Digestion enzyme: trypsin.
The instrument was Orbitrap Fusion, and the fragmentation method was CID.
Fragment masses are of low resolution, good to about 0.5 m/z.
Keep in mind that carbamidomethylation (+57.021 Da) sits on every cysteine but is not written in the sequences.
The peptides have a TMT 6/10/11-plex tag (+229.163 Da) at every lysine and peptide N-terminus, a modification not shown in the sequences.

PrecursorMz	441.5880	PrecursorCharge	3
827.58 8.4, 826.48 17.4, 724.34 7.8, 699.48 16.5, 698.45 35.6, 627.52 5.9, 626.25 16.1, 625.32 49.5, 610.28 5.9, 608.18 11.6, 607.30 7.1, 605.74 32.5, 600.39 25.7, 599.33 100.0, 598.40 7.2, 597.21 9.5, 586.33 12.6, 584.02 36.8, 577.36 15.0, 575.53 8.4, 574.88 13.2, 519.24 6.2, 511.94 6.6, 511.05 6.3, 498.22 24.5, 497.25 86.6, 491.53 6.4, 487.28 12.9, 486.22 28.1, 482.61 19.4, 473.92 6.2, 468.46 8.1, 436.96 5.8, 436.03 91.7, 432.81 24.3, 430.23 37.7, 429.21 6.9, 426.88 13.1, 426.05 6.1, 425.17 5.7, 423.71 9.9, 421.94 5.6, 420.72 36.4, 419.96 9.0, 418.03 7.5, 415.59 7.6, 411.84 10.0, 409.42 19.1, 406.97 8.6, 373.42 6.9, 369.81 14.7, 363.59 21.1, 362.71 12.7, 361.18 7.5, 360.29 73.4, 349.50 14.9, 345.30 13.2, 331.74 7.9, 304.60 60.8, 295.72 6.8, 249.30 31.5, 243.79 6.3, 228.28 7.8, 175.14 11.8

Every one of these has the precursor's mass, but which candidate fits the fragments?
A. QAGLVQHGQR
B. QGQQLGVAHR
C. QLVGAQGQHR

It is A, QAGLVQHGQR.

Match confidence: 99%
Ions assigned: 175.14 y1 | 249.30 y4++ | 360.29 y3 | 361.18 y3 isotope | 362.71 y6++ | 429.21 b2 | 486.22 b3 | 497.25 y4 | 498.22 y4 isotope | 574.88 b9++ | 599.33 b4 | 600.39 b4 isotope | 625.32 y5 | 626.25 y5 isotope | 698.45 b5 | 699.48 b5 isotope | 724.34 y6 | 826.48 b6 | 827.58 b6 isotope